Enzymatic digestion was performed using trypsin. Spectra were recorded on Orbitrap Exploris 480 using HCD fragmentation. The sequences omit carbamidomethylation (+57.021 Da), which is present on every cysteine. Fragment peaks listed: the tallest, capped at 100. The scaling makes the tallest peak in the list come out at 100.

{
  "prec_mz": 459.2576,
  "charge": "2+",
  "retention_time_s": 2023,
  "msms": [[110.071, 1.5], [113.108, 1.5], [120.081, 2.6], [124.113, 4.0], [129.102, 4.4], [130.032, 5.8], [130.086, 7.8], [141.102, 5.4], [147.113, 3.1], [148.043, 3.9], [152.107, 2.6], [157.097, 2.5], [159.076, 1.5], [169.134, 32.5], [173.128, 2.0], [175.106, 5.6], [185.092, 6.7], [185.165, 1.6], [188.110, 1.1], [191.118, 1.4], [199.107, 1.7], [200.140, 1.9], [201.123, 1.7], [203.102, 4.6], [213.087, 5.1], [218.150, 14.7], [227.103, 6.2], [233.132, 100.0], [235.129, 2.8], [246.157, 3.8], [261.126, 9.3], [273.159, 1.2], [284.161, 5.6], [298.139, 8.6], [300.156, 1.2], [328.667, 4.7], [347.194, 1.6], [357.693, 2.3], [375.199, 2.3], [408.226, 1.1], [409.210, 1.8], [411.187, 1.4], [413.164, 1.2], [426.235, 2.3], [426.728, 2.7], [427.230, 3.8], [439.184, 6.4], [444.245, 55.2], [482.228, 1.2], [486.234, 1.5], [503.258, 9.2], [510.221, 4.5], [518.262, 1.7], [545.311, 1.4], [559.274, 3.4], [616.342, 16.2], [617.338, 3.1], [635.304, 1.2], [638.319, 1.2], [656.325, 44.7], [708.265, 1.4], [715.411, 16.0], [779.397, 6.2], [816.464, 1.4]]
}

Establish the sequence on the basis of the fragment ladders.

At charge 2+, a precursor m/z of 459.2576 gives a neutral mass of 916.501 Da.

Reading from the C-terminal end, the y series starts at water plus a proton (19.018):
y2 246.157: +227.139 = perhaps A + R, or L/I + N, or Q + V (order unknown)
y3 375.199: +129.042 = E
y4 503.258: +128.059 = Q
y5 616.342: +113.084 = L/I
y6 715.411: +99.069 = V
y7 816.464: +101.053 = T
The whole peptide (MH+) lies 101.04 above the last y ion, matching T

Combined: TTVLQE(227.139 Da). These steps give only the mass of each gap. Each L may be isoleucine.

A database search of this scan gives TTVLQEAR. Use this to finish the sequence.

227.139 Da is AR, whose residues add up to 227.138.
The peptide's calculated mass is 916.498 Da.

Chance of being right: 0.99
Peak annotations: 246.157 (y(2)), 375.199 (y(3)), 503.258 (y(4)), 616.342 (y(5)), 715.411 (y(6)), 816.464 (y(7)), 203.102 (b(2)), 486.234 (y(4)-NH3), 185.092 (b(2)-H2O), 284.161 (b(3)-H2O), 175.106 (a(2))